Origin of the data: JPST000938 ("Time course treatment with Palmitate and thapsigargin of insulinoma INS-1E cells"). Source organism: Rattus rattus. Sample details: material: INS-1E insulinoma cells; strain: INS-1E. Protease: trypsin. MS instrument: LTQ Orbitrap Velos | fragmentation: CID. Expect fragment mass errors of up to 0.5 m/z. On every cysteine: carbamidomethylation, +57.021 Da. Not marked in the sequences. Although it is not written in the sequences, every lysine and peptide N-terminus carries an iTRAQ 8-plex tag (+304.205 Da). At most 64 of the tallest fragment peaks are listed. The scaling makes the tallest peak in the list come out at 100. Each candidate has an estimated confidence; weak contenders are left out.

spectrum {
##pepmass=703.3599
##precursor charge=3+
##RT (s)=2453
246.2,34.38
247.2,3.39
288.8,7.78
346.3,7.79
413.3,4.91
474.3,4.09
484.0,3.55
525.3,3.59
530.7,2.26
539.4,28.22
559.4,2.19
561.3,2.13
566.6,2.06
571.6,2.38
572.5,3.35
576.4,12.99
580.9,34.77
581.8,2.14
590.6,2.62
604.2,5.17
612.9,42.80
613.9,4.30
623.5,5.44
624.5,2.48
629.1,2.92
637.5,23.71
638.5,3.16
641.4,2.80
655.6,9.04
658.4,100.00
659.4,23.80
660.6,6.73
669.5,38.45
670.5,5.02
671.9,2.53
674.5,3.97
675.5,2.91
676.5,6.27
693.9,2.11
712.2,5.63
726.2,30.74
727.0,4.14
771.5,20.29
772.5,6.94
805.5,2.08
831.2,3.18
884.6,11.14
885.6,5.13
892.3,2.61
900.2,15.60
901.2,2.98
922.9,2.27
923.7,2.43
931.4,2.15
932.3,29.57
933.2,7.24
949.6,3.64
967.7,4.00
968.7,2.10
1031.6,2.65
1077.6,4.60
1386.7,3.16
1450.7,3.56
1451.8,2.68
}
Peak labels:
246.2,y2+
561.3,y5+
658.4,y6+
771.5,y7+
884.6,y8+
1031.6,y9+
576.4,b2+
288.8,b2++
346.3,b3++
805.5,b4+
949.6,b6+
1077.6,b7+
539.4,b7++
612.9,b8++
669.5,b9++
1450.7,b10+
726.2,b10++
831.2,b12++
932.3,b14++
967.7,b15++
641.4,y6-NH3+
559.4,b2-NH3+
674.5,b3-NH3+
659.4,y6+ M+1
772.5,y7+ M+1
885.6,y8+ M+1
1451.8,b10+ M+1
Suggested sequence: RDDNSGQM[Oxidation]LLPLSDAR [99%]
Precursor mass error: -2.7 ppm; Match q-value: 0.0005; Residues the ladder does not order: R1-D2, S5-G6, S13-D14